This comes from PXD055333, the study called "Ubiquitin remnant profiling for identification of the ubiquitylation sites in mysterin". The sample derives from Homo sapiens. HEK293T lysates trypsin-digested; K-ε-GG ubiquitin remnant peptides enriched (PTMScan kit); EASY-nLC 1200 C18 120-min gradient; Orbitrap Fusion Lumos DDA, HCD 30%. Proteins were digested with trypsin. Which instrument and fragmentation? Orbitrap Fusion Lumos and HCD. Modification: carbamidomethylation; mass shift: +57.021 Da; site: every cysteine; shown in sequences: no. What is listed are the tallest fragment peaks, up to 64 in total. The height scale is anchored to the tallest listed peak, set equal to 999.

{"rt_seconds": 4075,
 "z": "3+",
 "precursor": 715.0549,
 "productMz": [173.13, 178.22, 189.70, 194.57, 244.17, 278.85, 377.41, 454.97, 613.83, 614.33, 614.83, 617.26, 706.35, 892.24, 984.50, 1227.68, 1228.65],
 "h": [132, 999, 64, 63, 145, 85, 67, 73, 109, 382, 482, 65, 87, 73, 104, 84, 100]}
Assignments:
  1228.65 b_10
  614.83 b_10^2
Peptide call: SPQLLVYNAK(+114.04)TLADGVPSR
Reliability: uncertain